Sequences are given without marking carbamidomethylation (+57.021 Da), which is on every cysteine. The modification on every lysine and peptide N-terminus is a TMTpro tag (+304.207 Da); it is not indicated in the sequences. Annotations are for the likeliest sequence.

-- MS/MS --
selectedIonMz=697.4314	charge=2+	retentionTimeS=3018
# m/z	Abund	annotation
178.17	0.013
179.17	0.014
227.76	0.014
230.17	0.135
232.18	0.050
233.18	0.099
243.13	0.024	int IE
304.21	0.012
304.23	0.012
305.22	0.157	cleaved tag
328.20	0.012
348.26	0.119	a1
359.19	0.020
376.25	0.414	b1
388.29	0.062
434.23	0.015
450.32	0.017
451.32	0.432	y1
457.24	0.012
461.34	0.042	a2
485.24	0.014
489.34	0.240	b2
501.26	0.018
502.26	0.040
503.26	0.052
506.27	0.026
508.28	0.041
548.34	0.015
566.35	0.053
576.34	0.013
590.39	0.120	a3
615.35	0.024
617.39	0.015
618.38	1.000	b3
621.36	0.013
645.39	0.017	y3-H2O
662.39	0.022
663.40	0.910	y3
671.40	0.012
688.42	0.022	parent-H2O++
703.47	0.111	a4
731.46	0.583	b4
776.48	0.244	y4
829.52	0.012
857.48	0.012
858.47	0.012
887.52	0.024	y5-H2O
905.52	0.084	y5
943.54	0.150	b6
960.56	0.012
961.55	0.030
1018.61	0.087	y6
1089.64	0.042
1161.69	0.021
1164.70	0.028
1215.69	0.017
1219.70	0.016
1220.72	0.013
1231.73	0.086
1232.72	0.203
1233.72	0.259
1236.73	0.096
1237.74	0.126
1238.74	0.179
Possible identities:
* AIELDPK (prob. 45%)
* ALEDLPK (prob. 10%)
* other (prob. 45%)
Precursor neutral mass: 1392.848 Da

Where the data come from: Sample source (organism): Homo sapiens. Conditions of this sample: material: cells. The digesting enzyme was trypsin. The peptide ions were fragmented by HCD.